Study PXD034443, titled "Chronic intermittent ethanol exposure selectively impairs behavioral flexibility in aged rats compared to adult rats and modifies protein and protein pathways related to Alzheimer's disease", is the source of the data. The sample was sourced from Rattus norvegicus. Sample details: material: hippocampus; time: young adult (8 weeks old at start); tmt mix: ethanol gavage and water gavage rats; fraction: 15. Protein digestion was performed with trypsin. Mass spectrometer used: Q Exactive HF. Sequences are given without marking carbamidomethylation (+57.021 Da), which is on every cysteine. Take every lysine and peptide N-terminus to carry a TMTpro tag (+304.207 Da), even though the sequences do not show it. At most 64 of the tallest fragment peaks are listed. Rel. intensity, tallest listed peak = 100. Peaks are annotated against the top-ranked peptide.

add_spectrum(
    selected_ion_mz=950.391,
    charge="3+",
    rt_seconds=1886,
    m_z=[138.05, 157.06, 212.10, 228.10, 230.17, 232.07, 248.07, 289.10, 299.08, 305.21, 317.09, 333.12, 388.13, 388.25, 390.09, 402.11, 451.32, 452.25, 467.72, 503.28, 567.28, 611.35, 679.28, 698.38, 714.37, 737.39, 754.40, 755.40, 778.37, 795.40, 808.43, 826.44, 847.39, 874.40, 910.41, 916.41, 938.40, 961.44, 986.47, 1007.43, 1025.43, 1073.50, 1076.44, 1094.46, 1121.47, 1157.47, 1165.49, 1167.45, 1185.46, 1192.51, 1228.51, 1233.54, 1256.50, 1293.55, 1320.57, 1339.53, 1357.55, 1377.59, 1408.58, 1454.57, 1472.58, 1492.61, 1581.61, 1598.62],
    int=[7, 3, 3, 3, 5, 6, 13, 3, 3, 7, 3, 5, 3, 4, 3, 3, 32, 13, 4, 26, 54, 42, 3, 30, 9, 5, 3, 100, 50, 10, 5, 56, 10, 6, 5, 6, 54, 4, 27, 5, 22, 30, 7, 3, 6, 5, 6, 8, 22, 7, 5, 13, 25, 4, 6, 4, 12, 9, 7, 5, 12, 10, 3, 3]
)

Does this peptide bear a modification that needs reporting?
Yes, specifically oxidation on M1.

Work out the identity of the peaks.
y1 +K 451.32, y2 +C 611.35, y3 +S 698.38, y4 +G 755.40, y5 +A 826.44, y6 +C 986.47, y7 +S 1073.50, y8 +C 1233.54, y9 +S 1320.57, y10 +G 1377.59, y11 +D 1492.61, b1 +M[Oxidation] 452.25, b2 +D 567.28, b4 +PN 778.37, b5 +C 938.40, b6 +S 1025.43, b7 +C 1185.46, b8 +A 1256.50, b9 +T 1357.55, b10 +D 1472.58, y4-H2O 737.39, y5-H2O 808.43, b2-CH4SO 503.28, b4-CH4SO 714.37, b5-CH4SO 874.40, b6-CH4SO 961.44, b6-H2O 1007.43, b7-CH4SO 1121.47, b7-H2O 1167.45, b8-CH4SO 1192.51, b9-CH4SO 1293.55, b9-H2O 1339.53, b10-CH4SO 1408.58, b10-H2O 1454.57, b12-H2O 1598.62, a5 910.41, a7 1157.47, a8 1228.51, internal PN 212.10, internal CA 232.07, internal CS 248.07, internal CAG 289.10, internal CAT 333.12, whole tag 305.21

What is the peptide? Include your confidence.
M[Oxidation]DPNCSCATDGSCSCAGSCK 99%